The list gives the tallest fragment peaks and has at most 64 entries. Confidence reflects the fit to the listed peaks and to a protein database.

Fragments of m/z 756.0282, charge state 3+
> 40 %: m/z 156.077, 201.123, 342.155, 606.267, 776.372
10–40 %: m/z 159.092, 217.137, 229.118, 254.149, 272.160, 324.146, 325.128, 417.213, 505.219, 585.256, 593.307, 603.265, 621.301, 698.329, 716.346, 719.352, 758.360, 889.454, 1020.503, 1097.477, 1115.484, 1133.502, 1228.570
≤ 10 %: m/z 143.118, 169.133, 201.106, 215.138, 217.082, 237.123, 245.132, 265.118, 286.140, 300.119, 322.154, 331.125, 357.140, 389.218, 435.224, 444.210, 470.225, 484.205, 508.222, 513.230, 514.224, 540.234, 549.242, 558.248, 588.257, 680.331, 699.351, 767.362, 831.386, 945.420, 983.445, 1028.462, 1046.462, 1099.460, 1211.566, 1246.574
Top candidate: DLGSETINDTSLMIGITYWH (0.90); else DLGSETINDTSLMIGLTYWH (0.10)
Modified residues: none; Theoretical neutral mass: 2265.0623 Da; Precursor mass error: +0.2 ppm; Explained intensity: 82%; Backbone bonds with an ion: 15 of 19; Observed mass: 2265.063 Da; Order not shown by the fragments: D1-L2, S4-T6, N8-D9
Interpreted peaks for the first candidate: 156.077 [y1] | 159.092 [imm. W] | 201.123 [a2] | 215.138 [internal TI] | 217.082 [internal SE] | 217.137 [internal LM-CO] | 229.118 [b2] | 237.123 [internal TY-CO] | 245.132 [internal LM] | 254.149 [internal GIT-H2O] | 265.118 [internal TY] | 272.160 [internal GIT] | 286.140 [b3] | 324.146 [y2-H2O] | 331.125 [internal NDT] | 342.155 [y2] | 435.224 [internal GITY] | 444.210 [internal TIND] | 484.205 [b5-H2O] | 505.219 [y3] | 585.256 [b6-H2O] | 588.257 [y4-H2O] | 603.265 [b6] | 606.267 [y4] | 698.329 [b7-H2O] | 716.346 [b7] | 719.352 [y5] | 758.360 [y6-H2O] | 767.362 [y13-NH3 2+] | 776.372 [y6] | 889.454 [y7] | 945.420 [b9] | 1020.503 [y8] | 1028.462 [b10-H2O] | 1046.462 [b10] | 1115.484 [b11-H2O] | 1133.502 [b11] | 1228.570 [b12-H2O] | 1246.574 [b12]

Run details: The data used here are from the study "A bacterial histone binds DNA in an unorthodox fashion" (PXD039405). Sample conditions: organism: Bdellovibrio bacteriovorus; material: cells; extract: whole cell extract; method: Q Exactive, HCD, 120 min gradient. The enzyme used for digestion was trypsin. Fragmentation = HCD.